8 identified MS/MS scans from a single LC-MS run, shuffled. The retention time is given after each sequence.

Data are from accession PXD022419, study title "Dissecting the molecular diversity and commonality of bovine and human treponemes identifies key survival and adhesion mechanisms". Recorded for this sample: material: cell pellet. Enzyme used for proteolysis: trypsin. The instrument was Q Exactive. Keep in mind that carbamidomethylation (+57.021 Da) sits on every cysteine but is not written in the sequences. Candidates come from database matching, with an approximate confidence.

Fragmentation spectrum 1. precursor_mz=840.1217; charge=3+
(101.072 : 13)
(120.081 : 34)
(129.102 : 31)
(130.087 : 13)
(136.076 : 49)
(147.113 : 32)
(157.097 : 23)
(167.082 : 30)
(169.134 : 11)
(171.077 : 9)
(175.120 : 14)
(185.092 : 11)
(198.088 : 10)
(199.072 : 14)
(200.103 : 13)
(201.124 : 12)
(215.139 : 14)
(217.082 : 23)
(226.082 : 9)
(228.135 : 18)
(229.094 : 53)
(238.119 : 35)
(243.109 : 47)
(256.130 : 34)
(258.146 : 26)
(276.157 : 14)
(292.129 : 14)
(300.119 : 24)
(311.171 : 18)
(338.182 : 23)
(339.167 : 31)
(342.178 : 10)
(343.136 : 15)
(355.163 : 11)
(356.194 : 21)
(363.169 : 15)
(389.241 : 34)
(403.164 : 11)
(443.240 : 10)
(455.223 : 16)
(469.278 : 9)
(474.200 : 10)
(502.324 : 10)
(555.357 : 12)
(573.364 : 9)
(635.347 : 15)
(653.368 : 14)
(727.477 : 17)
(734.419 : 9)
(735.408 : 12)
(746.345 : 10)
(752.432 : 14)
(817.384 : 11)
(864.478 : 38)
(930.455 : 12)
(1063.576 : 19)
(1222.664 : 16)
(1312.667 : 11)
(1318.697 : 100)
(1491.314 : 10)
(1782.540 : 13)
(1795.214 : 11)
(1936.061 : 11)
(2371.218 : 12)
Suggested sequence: QNILTTVTDTLPSAAQYQAILEK [99%]
What each peak is: y1 (147.113); y2 (276.157); y3 (389.241); y4 (502.324); y5 (573.364); y7 (864.478); y9 (1063.576); y12 (1318.697); b2 (243.109); b3 (356.194); b4 (469.278); y1-H2O (129.102); y1-NH3 (130.087); y2-H2O (258.146); y5-H2O (555.357); b2-NH3 (226.082); b3-H2O (338.182); b3-NH3 (339.167); b6-H2O (653.368); b7-H2O (752.432); a1 (101.072); int. PS-CO (157.097); int. PS-H2O (167.082); int. PS (185.092); int. TD-H2O (199.072); int. AQ (200.103); int. TV (201.124); int. LT (215.139); int. TD (217.082); int. NI (228.135); int. PSA-H2O (238.119); int. PSA (256.130); int. QY (292.129); int. AQY (363.169); int. PSAAQ (455.223); Y immonium (136.076)
RT (min): 75.3

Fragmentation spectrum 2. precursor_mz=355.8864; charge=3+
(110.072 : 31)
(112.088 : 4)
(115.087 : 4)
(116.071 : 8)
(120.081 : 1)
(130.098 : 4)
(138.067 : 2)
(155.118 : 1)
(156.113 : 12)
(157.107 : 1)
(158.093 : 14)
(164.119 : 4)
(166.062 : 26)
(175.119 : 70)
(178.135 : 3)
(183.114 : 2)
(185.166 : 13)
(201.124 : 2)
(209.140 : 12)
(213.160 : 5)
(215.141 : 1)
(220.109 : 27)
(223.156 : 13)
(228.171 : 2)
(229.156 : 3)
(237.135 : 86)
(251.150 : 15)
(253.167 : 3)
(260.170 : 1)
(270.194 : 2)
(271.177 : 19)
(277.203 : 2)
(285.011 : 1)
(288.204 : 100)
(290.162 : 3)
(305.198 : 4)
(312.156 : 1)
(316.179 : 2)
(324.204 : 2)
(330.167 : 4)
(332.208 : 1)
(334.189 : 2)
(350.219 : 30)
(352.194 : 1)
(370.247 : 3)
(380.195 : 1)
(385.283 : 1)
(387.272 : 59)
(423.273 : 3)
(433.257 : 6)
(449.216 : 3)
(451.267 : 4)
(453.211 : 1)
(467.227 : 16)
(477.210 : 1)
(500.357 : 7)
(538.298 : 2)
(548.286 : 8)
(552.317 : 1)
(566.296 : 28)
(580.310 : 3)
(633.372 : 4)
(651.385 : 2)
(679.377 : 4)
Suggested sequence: VHITDLVLR [99%]
What each peak is: y1 (175.119); y2 (288.204); y3 (387.272); y4 (500.357); b2 (237.135); b3 (350.219); b4 (451.267); b5 (566.296); b6 (679.377); y1-NH3 (158.093); y2-H2O (270.194); y2-NH3 (271.177); y3-NH3 (370.247); b3-H2O (332.208); b4-H2O (433.257); b5-H2O (548.286); a2 (209.140); a4 (423.273); a5 (538.298); a6 (651.385); int. LV-CO (185.166); int. LV (213.160); int. IT (215.141); int. HI-CO (223.156); int. HI (251.150); int. ITD-H2O (312.156); int. ITD (330.167); int. HITD (467.227); H immonium (110.072); R-NH3 immonium (112.088)
RT (min): 46.5

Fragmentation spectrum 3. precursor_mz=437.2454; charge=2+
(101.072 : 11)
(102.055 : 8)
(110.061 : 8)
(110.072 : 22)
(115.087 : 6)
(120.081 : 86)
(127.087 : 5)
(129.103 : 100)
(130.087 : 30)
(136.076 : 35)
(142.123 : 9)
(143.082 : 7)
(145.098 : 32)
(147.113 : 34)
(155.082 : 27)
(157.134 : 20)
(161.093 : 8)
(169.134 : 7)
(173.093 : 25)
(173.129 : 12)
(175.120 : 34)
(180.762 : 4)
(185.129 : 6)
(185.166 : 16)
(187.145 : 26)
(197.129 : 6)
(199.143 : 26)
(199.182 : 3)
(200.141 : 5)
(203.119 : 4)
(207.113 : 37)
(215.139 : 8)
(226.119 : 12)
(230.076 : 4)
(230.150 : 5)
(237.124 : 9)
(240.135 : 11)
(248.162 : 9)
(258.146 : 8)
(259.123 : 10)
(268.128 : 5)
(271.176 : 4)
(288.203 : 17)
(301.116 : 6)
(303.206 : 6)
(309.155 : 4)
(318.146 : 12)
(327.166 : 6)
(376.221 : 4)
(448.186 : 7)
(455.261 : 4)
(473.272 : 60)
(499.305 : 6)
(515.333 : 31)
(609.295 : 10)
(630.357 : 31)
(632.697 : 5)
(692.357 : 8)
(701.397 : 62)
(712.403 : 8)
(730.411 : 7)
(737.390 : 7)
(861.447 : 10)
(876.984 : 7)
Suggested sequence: ATADNILR [99%]
What each peak is: y1 (175.120); y2 (288.203); y4 (515.333); y5 (630.357); y6 (701.397); b2 (173.093); y2-NH3 (271.176); b2-H2O (155.082); b3-H2O (226.119); a2 (145.098); int. ADN (301.116)
RT (min): 29.8

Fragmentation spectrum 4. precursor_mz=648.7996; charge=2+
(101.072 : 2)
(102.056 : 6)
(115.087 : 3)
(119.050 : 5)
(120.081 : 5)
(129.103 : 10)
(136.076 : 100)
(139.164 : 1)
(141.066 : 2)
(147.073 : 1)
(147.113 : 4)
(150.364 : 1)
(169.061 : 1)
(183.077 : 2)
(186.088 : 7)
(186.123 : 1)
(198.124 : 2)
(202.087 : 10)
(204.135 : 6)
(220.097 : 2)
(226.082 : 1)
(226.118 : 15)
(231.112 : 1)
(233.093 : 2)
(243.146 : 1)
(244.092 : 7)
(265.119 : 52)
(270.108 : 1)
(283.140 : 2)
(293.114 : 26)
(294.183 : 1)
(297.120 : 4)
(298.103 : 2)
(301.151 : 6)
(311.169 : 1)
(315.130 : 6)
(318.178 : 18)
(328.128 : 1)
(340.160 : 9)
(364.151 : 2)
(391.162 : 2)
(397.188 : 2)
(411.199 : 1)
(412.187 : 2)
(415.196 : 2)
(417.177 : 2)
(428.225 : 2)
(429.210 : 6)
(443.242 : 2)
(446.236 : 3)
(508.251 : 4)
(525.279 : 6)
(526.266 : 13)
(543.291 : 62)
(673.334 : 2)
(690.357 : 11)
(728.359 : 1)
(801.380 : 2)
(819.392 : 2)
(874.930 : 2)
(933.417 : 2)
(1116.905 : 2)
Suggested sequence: YEANEFPQNGK [99%]
What each peak is: y1 (147.113); y2 (204.135); y3 (318.178); y4 (446.236); y5 (543.291); y6 (690.357); b2 (293.114); b3 (364.151); y1-H2O (129.103); y2-H2O (186.123); y3-NH3 (301.151); y4-H2O (428.225); y4-NH3 (429.210); y5-NH3 (526.266); y6-NH3 (673.334); a2 (265.119); int. AN (186.088); int. PQ-CO (198.124); int. NE-H2O (226.082); int. PQ (226.118); int. NE (244.092); int. EAN-H2O (297.120); int. EAN (315.130); int. PQN (340.160); int. NEF (391.162); Q immonium (101.072); E immonium (102.056); F immonium (120.081); Y immonium (136.076)
RT (min): 29.1

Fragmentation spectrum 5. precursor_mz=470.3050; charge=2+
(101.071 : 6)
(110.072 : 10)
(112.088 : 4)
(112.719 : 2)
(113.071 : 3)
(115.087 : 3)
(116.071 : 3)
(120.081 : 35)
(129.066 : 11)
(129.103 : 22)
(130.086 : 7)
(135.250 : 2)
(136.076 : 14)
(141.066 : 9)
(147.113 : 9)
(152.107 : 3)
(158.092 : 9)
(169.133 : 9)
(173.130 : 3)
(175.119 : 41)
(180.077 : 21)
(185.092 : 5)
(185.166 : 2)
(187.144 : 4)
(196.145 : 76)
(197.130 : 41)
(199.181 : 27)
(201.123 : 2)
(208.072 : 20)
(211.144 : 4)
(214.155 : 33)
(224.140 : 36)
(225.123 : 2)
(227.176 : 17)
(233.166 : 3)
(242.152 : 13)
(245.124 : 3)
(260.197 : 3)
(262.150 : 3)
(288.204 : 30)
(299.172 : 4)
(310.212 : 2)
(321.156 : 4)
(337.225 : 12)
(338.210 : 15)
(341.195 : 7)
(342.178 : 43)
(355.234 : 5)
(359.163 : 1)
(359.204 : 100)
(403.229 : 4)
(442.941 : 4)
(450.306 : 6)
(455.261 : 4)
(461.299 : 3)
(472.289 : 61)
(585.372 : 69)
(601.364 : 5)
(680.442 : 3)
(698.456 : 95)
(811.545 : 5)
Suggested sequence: QLLLIPSR [99%]
What each peak is: y1 (175.119); y2 (262.150); y3 (359.204); y4 (472.289); y5 (585.372); y6 (698.456); y7 (811.545); b2 (242.152); b3 (355.234); y1-NH3 (158.092); y2-NH3 (245.124); y3-H2O (341.195); y3-NH3 (342.178); y4-NH3 (455.261); y6-H2O (680.442); b2-H2O (224.140); b2-NH3 (225.123); b3-H2O (337.225); b3-NH3 (338.210); b4-H2O (450.306); a1 (101.071); a2 (214.155); precursor-H2O++ (461.299); int. PS (185.092); int. LL-CO (199.181); int. IP (211.144); int. LL (227.176); R-NH3 immonium (112.088)
RT (min): 50.8

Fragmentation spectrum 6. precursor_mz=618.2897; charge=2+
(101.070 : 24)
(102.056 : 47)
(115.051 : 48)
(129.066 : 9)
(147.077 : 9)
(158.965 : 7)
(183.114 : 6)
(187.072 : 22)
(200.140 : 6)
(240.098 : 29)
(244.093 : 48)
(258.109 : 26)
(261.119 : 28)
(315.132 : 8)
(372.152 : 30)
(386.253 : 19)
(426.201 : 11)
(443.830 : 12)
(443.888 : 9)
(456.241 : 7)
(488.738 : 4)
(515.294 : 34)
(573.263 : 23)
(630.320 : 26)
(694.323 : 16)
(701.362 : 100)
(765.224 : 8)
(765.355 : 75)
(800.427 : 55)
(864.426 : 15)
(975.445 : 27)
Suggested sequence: GGEQVADEM[Oxidation]RK [99%]
What each peak is: y5 (694.323); y6 (765.355); y7 (864.426); b2 (115.051); b3 (244.093); b4 (372.152); y3-CH4SO (386.253); y4-CH4SO (515.294); y5-CH4SO (630.320); y6-CH4SO (701.362); y7-CH4SO (800.427); int. GEQ (315.132); Q immonium (101.070); E immonium (102.056)
RT (min): 14.0

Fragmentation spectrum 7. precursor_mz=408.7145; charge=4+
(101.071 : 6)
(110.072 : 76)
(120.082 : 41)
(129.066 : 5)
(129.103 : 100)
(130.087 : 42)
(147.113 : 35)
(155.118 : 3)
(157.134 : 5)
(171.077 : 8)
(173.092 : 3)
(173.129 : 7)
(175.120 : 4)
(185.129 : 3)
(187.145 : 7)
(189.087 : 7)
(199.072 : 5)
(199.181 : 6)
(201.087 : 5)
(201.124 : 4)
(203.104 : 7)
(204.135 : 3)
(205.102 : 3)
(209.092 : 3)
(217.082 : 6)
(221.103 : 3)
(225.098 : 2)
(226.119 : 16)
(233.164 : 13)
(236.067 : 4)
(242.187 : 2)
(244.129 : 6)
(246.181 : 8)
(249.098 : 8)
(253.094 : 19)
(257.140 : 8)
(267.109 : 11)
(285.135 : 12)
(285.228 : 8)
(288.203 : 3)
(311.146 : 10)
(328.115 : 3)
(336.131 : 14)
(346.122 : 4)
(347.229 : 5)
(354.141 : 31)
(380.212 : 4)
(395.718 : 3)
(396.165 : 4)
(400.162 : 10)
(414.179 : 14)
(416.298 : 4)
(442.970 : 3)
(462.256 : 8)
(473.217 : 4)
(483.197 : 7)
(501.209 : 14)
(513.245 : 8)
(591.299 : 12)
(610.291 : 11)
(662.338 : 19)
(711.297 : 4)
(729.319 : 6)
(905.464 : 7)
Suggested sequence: ITDHFIDKAEDTVK [99%]
What each peak is: y1 (147.113); y2 (246.181); y3 (347.229); y4 (462.256); y5 (591.299); y6 (662.338); y7++ (395.718); y8 (905.464); y1-H2O (129.103); y1-NH3 (130.087); a2 (187.145); int. EDT-H2O (328.115); int. TDH-H2O (336.131); int. EDT (346.122); int. TDH (354.141); int. DHF (400.162); int. TDHF (501.209); int. DHFI (513.245); H immonium (110.072); F immonium (120.082)
RT (min): 37.6

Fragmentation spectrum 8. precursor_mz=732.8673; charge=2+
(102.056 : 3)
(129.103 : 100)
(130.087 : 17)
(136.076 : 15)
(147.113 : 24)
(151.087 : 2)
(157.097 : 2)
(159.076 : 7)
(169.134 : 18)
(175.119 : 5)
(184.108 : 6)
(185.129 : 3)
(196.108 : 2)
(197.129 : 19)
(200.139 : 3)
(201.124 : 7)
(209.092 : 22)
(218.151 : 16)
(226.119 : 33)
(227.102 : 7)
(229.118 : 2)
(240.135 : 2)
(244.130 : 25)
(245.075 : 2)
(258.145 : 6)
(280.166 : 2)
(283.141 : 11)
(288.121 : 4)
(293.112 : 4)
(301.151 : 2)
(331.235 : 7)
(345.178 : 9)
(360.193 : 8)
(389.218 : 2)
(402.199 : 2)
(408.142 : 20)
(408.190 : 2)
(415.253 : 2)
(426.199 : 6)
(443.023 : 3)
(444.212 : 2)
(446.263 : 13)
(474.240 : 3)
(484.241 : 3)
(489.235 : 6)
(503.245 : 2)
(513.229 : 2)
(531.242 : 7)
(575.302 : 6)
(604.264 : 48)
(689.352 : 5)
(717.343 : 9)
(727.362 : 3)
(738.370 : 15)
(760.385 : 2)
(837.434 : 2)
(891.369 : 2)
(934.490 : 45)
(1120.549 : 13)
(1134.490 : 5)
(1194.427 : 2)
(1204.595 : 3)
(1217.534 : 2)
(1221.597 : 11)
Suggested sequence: DKTGEPVYEDIAK [99%]
What each peak is: y1 (147.113); y2 (218.151); y3 (331.235); y4 (446.263); y5 (575.302); y6 (738.370); y7 (837.434); y8 (934.490); y10 (1120.549); y11 (1221.597); b2 (244.130); b3 (345.178); b4 (402.199); b5 (531.242); b7 (727.362); b10 (1134.490); y1-H2O (129.103); y1-NH3 (130.087); y2-H2O (200.139); y2-NH3 (201.124); b2-H2O (226.119); b2-NH3 (227.102); b5-H2O (513.229); a5 (503.245); int. TG (159.076); int. PV-CO (169.134); int. IA (185.129); int. PV (197.129); int. DI (229.118); int. ED (245.075); int. TGE (288.121); int. YE (293.112); int. PVY (360.193); int. YED (408.142); int. EPVY (489.235); int. PVYED (604.264); int. PVYEDI (717.343); E immonium (102.056); Y immonium (136.076)
RT (min): 35.9